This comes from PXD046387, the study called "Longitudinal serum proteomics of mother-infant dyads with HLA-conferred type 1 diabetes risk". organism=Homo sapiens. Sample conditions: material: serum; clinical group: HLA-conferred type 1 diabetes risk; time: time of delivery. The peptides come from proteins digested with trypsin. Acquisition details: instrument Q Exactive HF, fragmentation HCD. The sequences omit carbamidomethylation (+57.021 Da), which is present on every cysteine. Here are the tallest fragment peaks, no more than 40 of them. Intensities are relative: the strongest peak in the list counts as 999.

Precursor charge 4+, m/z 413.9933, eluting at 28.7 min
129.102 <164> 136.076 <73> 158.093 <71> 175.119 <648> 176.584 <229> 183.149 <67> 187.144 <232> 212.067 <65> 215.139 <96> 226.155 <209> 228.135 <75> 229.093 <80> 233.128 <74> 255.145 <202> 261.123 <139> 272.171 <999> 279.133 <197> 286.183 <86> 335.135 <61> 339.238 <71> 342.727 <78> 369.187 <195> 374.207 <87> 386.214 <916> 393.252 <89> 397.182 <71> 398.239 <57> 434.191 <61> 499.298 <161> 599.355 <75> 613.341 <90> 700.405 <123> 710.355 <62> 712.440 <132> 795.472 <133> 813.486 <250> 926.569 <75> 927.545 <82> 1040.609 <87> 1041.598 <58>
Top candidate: LPKPYITINNLNPR
P(correct): 99%
Other contenders: none found
Mods: none
Theoretical neutral mass: 1651.9410 Da
Mass error: +1.9 ppm
Explained intensity: 82%
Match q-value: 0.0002
Neutral mass: 1651.944 Da
What each peak is: {"y1 +R": 175.119, "y2 +P": 272.171, "y3 +N": 386.214, "y4 +L": 499.298, "y5 +N": 613.341, "b3 +LPK": 339.238, "b5 +PY": 599.355, "b6 +I": 712.440, "b7 +T": 813.486, "b8 +I": 926.569, "b9 +N": 1040.609, "y1-NH3": 158.093, "y2-NH3": 255.145, "y3-NH3": 369.187, "y6-NH3": 710.355, "b7-H2O": 795.472, "b7-H2O(2+)": 398.239, "a2": 183.149, "internal IT-CO": 187.144, "internal IT": 215.139, "internal PK": 226.155, "internal IN": 228.135, "internal NN": 229.093, "internal PY-CO": 233.128, "internal PY": 261.123, "internal PYI": 374.207, "internal PKPYIT": 700.405, "Imm-Y": 136.076}